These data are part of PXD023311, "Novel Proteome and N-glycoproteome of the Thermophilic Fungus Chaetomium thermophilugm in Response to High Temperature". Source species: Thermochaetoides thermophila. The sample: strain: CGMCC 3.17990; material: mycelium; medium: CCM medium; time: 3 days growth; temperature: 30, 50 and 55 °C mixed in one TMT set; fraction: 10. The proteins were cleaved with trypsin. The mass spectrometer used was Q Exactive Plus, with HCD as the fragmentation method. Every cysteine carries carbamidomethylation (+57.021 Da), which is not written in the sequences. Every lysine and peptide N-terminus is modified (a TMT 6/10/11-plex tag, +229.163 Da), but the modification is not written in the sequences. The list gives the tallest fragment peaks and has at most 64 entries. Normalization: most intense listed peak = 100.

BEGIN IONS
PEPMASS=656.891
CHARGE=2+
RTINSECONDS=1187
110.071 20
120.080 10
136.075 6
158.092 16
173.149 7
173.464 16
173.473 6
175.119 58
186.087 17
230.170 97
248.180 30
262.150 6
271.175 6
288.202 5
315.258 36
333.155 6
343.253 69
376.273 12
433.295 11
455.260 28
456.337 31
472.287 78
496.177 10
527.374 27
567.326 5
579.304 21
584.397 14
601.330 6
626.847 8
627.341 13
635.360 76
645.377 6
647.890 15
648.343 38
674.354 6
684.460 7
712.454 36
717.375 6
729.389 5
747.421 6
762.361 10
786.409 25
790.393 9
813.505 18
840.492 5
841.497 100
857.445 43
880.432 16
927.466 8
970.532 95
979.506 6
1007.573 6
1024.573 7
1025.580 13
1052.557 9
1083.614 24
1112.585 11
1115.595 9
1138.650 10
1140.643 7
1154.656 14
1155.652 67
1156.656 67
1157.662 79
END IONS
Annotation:
y1 +R: 175.119
y2 +L: 288.202
y4 +PS: 472.287
y5 +E: 601.330
y6 +Q: 729.389
y7 +G: 786.409
y8 +A: 857.445
y9 +L: 970.532
b1 +I: 343.253
b2 +L: 456.337
b3 +A: 527.374
b4 +G: 584.397
b5 +Q: 712.454
b6 +E: 841.497
b8 +PS: 1025.580
y1-NH3: 158.092
y2-NH3: 271.175
y4-NH3: 455.260
b8-H2O: 1007.573
a1: 315.258
a5: 684.460
a6: 813.505
prec-H2O++: 647.890
int(GQ): 186.087
whole tag: 230.170
Interpretation: ILAGQEPSLR
Chance of being right: 0.99
Alternatives: none in contention
Elemental formula: C55[13C]4H102N15[15N]O17 | Explained intensity: 56% | Bonds covered: 8 of 9 | Protein: Serine/threonine-protein kinase TOR (CTHT_0046380, G0S9M0) | Protein positions: 1037-1046